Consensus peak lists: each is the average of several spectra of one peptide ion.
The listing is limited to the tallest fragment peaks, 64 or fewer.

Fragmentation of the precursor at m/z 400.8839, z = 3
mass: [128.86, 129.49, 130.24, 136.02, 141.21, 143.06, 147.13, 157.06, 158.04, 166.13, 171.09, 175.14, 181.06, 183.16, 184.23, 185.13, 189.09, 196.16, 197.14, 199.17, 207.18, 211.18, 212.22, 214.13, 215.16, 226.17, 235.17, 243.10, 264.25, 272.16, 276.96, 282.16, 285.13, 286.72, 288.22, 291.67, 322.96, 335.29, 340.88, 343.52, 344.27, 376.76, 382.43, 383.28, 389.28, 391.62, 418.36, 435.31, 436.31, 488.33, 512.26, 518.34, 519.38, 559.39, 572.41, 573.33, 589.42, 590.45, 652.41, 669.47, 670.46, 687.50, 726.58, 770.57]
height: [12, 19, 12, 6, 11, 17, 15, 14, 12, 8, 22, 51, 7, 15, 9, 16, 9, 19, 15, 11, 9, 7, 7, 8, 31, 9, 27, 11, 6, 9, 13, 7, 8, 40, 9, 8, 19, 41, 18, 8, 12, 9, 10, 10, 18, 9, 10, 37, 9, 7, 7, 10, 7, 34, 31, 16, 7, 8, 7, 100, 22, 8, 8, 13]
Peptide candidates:
* LESTTPHFIR [0.99]
Monoisotopic mass: 1199.6299 Da
Share of listed intensity explained: 41%
Residues the ladder does not order: L1-T4
Interpreted peaks:
y5: 669.47
y1: 175.14
y5++: 335.29
y4++: 286.72
y3: 435.31
y4: 572.41
a2: 215.16
y5 iso1: 670.46
y4 iso1: 573.33
y6: 770.57
y3-NH3: 418.36
y2: 288.22
y5-NH3: 652.41

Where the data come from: The sample is from Zea mays. The peptide ions were fragmented by HCD. Fragments were measured at unit resolution, so match them within 0.5 m/z.